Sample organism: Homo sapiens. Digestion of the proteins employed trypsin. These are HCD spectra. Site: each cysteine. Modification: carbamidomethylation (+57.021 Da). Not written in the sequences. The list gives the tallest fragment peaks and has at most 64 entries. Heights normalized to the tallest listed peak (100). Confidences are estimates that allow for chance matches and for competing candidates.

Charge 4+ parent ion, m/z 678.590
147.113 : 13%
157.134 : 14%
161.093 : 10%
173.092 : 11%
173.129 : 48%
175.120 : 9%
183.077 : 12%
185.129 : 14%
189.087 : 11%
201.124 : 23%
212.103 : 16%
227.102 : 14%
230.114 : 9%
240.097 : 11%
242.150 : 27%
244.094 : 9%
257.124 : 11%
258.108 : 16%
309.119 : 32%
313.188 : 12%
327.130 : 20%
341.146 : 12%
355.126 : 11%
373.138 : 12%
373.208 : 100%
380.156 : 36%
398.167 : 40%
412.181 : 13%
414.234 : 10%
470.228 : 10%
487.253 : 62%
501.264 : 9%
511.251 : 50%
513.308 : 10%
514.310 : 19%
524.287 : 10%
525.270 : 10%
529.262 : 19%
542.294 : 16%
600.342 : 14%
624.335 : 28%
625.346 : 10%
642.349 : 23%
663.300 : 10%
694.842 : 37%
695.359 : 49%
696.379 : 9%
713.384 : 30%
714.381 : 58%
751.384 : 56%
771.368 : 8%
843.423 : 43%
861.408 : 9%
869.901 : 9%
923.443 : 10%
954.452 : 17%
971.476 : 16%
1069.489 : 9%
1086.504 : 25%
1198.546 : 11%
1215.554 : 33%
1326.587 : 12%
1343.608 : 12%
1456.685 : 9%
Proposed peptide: EAGSALLALQQ[+0.9840]TALQEDQENINPEK
Confidence: 45%
Could also be: EAGSALLALQ[+0.9840]QTALQEDQENINPEK, 45%
Taxon: Homo sapiens
Precursor neutral mass: 2710.331 Da
Peak identities under the best match: y_1 147.11; y_3 373.21; y_4 487.25; y_5 600.34; y_6 714.38; y_7 843.42; y_8 971.48; y_9 1086.50; y_10 1215.55; y_11 1343.61; y_12 1456.69; b_3 258.11; b_6 529.26; b_7 642.35; b_8 713.38; y_4-NH3 470.23; y_6-H2O 696.38; y_8-NH3 954.45; y_9-NH3 1069.49; y_11-NH3 1326.59; y_11-H2O(2+) 663.30; b_2-H2O 183.08; b_3-H2O 240.10; b_4-H2O 327.13; b_5-H2O 398.17; b_6-H2O 511.25; b_7-H2O 624.34; a_2 173.09; a_3 230.11; a_6 501.26; int. AL-CO 157.13; int. AL 185.13; int. NP 212.10; int. PE 227.10; int. LQ 242.15; int. DQ 244.09; int. ALQ 313.19; int. NPE 341.15; int. QED-H2O 355.13; int. QED 373.14; int. TALQ 414.23